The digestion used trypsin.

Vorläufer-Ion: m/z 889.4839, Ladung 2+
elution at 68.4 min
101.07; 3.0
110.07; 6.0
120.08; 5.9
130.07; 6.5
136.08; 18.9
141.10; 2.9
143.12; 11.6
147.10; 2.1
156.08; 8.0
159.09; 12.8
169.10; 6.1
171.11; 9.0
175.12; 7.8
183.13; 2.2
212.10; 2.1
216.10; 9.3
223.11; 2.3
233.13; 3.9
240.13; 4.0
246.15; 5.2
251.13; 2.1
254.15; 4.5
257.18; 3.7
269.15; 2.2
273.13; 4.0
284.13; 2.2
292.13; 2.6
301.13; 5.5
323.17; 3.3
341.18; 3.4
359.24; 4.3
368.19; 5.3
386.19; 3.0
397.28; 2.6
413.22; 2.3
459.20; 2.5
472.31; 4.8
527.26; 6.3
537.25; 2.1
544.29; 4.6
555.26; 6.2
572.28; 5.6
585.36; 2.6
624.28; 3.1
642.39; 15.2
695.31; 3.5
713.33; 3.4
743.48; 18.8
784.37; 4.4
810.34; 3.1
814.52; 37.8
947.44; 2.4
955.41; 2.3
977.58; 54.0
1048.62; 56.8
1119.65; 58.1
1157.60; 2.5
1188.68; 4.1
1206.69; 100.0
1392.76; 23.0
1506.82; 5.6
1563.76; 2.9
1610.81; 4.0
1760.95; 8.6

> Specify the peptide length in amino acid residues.
Its length is 17 residues.

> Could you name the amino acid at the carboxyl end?
Arginine (R)

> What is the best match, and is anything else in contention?
GLTNWSAAYATGLLLAR (0.85) / GLTNWSAAYATGLLIAR (0.15)

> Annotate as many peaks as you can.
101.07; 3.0 unassigned
110.07; 6.0 unassigned
120.08; 5.9 unassigned
130.07; 6.5 unassigned
136.08; 18.9 imm Y
141.10; 2.9 unassigned
143.12; 11.6 a2
147.10; 2.1 unassigned
156.08; 8.0 unassigned
159.09; 12.8 imm W
169.10; 6.1 unassigned
171.11; 9.0 unassigned
175.12; 7.8 y1
183.13; 2.2 unassigned
212.10; 2.1 unassigned
216.10; 9.3 internal-TN
223.11; 2.3 unassigned
233.13; 3.9 unassigned
240.13; 4.0 unassigned
246.15; 5.2 unassigned
251.13; 2.1 unassigned
254.15; 4.5 b3-H2O
257.18; 3.7 unassigned
269.15; 2.2 unassigned
273.13; 4.0 internal-NW-CO
284.13; 2.2 unassigned
292.13; 2.6 unassigned
301.13; 5.5 internal-NW
323.17; 3.3 unassigned
341.18; 3.4 unassigned
359.24; 4.3 y3
368.19; 5.3 b4-H2O
386.19; 3.0 unassigned
397.28; 2.6 internal-GLLL
413.22; 2.3 unassigned
459.20; 2.5 internal-NWSA
472.31; 4.8 unassigned
527.26; 6.3 unassigned
537.25; 2.1 unassigned
544.29; 4.6 a5
555.26; 6.2 b5-NH3
572.28; 5.6 b5
585.36; 2.6 unassigned
624.28; 3.1 unassigned
642.39; 15.2 unassigned
695.31; 3.5 unassigned
713.33; 3.4 b7-NH3
743.48; 18.8 y7
784.37; 4.4 b8-NH3
810.34; 3.1 unassigned
814.52; 37.8 y8
947.44; 2.4 unassigned
955.41; 2.3 unassigned
977.58; 54.0 y9
1048.62; 56.8 y10
1119.65; 58.1 y11
1157.60; 2.5 unassigned
1188.68; 4.1 y12-H2O
1206.69; 100.0 y12
1392.76; 23.0 y13
1506.82; 5.6 y14
1563.76; 2.9 unassigned
1610.81; 4.0 unassigned
1760.95; 8.6 unassigned